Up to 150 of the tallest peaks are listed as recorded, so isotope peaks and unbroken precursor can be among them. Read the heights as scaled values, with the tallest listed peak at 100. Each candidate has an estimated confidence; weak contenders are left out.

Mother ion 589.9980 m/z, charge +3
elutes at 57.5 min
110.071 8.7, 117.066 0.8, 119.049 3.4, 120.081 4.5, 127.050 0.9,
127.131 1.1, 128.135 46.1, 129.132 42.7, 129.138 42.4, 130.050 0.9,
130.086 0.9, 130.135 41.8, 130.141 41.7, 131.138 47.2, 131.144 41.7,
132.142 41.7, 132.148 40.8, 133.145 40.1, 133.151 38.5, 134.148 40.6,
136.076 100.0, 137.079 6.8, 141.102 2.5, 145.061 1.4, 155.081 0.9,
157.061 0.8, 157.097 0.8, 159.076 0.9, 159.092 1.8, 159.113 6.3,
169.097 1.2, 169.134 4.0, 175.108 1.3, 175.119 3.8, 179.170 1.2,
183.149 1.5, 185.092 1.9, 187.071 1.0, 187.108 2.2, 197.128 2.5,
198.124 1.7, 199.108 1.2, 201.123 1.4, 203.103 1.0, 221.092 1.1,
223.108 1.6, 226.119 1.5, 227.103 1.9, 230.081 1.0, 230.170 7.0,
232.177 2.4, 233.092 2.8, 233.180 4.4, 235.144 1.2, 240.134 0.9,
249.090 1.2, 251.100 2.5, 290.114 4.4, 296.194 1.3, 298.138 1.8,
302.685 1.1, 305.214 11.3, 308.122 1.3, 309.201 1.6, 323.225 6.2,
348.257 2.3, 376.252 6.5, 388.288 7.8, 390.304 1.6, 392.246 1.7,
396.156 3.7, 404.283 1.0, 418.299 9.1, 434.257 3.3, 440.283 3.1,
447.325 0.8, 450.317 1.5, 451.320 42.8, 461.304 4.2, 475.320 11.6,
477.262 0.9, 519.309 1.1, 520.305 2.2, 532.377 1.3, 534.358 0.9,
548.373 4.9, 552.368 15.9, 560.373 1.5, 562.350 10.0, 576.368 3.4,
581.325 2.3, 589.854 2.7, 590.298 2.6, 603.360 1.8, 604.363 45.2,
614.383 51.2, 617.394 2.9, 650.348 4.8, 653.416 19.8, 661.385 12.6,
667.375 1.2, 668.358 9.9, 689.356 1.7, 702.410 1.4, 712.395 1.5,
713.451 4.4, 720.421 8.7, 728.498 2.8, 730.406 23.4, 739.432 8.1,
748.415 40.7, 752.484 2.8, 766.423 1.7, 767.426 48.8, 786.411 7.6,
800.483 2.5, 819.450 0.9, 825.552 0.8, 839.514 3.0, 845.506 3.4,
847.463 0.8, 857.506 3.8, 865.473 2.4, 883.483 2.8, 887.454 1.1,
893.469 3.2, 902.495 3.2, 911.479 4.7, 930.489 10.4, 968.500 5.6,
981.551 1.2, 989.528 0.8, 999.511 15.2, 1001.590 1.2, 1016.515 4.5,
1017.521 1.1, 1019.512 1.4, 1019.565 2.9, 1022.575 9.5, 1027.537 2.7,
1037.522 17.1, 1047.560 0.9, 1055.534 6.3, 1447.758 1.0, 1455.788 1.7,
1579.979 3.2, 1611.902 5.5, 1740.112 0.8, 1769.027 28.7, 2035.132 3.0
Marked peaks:
| m/z | ion |
|---|---|
| 451.320 | y1 |
| 614.383 | y2 |
| 713.451 | y3 |
| 800.483 | y4 |
| 857.506 | y5 |
| 418.299 | b1 |
| 475.320 | b2 |
| 604.363 | b3 |
| 661.385 | b4 |
| 748.415 | b5 |
| 911.479 | b6 |
| 968.500 | b7 |
| 1055.534 | b8 |
| 730.406 | b5-H2O |
| 893.469 | b6-H2O |
| 1037.522 | b8-H2O |
| 390.304 | a1 |
| 447.325 | a2 |
| 576.368 | a3 |
| 720.421 | a5 |
| 883.483 | a6 |
| 1027.537 | a8 |
| 117.066 | internal GS-CO |
| 127.050 | internal GS-H2O |
| 145.061 | internal GS |
| 159.076 | internal GE-CO |
| 159.113 | internal SV-CO |
| 169.097 | internal SV-H2O |
| 187.071 | internal GE |
| 187.108 | internal SV |
| 221.092 | internal YG |
| 290.114 | internal GSY-H2O |
| 308.122 | internal GSY |
| 136.076 | imm. Y |
| 305.214 | cleaved tag |
| 127.131 | reporter ion |
| 128.135 | reporter ion |
| 129.132 | reporter ion |
| 129.138 | reporter ion |
| 130.135 | reporter ion |
| 130.141 | reporter ion |
| 131.138 | reporter ion |
| 131.144 | reporter ion |
| 132.142 | reporter ion |
| 132.148 | reporter ion |
| 133.145 | reporter ion |
| 133.151 | reporter ion |
| 134.148 | reporter ion |
| 137.079 | imm. Y M+1 |
Putative peptide: [TMTpro]-LGEGSYGSVYK[TMTpro] (99%)
Modified residues: a TMTpro tag on the N-terminus and a TMTpro tag on K11; Calculated mass: 1766.9700 Da; Mass error: +1.2 ppm; Cleavages seen: 10 of 10; Observed mass: 1766.972 Da

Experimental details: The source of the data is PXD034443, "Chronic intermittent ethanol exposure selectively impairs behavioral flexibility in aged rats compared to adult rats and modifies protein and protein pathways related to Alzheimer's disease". Taxonomy: Rattus norvegicus. The sample: material: hippocampus; time: aged (70 weeks old at start); tmt mix: ethanol gavage and water gavage rats; fraction: 6. Proteins were digested with trypsin. Analysis was carried out on Q Exactive HF.